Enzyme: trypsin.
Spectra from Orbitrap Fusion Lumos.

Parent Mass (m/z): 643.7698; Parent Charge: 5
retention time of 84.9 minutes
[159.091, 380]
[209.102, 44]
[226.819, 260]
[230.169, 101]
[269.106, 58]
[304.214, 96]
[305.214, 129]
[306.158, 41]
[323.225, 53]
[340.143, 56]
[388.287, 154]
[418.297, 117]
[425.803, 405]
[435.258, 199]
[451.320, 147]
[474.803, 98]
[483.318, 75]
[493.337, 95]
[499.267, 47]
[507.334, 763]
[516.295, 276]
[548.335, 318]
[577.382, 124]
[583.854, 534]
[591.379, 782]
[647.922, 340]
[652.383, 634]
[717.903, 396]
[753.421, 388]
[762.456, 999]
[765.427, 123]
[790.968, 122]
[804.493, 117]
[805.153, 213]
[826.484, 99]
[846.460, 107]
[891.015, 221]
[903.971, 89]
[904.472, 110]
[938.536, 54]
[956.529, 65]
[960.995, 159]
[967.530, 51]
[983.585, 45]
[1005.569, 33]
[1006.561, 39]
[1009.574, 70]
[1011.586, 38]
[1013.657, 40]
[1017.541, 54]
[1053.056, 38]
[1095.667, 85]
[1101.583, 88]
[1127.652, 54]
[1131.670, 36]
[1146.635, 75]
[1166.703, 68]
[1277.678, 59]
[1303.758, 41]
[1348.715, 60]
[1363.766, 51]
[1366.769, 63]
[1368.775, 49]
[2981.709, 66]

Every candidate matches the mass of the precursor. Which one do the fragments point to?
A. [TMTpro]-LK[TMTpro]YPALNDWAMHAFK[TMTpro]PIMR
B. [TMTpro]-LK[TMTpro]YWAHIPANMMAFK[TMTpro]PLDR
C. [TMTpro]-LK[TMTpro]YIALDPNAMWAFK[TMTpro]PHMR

A, which is [TMTpro]-LK[TMTpro]YPALNDWAMHAFK[TMTpro]PIMR. Matched b and y ions stand at 27 for A, 5 for B and 6 for C.

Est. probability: 99%
Identified fragments:
159.091	imm W
209.102	internal HA
269.106	internal MH
305.214	intact tag
306.158	y2
340.143	internal AMH
418.297	b1
425.803	b2(2+)
435.258	y8(3+)
474.803	y5(2+)
499.267	y4-17
507.334	b3(2+)
516.295	y4
548.335	y6(2+)
583.854	y7(2+)
591.379	b5(2+)
647.922	b6(2+)
652.383	y8(2+)
717.903	y9(2+)
753.421	y10(2+)
762.456	b8(2+)
846.460	y11(2+)
891.015	b10(2+)
903.971	y12(2+)
904.472	y12(2+) 13C
956.529	b11(2+)
960.995	y13(2+)
1013.657	b3
1017.541	y14(2+)
1053.056	y15(2+)
1095.667	y6
1101.583	y16(2+)
1166.703	y7
1303.758	y8